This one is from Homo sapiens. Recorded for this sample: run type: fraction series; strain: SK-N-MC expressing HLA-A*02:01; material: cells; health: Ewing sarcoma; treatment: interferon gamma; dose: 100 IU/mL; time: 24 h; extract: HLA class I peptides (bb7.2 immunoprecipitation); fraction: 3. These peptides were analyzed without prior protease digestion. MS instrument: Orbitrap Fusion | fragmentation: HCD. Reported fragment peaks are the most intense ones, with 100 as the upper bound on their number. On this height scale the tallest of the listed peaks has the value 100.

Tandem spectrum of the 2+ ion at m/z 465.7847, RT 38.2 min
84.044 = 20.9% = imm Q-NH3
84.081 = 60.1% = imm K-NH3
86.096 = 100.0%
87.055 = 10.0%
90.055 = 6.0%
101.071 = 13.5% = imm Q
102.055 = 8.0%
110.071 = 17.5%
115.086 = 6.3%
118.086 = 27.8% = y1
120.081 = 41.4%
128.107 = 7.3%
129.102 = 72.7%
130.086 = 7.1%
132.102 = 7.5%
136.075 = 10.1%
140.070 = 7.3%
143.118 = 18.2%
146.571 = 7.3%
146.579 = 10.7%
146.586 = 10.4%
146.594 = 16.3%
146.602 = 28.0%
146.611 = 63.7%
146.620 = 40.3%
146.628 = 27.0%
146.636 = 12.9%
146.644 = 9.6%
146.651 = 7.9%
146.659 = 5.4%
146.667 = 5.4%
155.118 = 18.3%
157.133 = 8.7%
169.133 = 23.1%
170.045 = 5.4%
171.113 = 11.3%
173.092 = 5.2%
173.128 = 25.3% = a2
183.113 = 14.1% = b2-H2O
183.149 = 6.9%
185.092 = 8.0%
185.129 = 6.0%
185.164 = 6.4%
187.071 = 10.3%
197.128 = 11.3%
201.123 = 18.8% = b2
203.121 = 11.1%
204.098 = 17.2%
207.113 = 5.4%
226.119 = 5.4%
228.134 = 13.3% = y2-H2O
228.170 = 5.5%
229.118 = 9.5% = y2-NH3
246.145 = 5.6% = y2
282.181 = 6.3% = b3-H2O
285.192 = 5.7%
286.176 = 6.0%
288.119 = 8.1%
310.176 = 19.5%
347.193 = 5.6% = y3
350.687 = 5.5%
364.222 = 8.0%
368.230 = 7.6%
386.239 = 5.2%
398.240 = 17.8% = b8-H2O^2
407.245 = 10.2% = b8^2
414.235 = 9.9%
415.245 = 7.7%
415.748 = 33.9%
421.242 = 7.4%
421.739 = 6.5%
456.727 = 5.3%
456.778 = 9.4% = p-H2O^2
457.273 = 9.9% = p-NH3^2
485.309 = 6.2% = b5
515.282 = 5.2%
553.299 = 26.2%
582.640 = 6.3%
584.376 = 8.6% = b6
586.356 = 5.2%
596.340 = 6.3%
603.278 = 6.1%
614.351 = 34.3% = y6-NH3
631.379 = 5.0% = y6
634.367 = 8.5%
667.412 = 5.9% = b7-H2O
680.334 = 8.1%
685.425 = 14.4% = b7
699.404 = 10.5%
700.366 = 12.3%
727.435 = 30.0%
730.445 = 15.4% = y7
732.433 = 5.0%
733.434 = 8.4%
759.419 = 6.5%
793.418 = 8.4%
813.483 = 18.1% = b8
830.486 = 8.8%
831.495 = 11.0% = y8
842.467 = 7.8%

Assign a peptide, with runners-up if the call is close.
  VTVKGVTQV: 0.99

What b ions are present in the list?
b2, b5, b6, b7 and b8.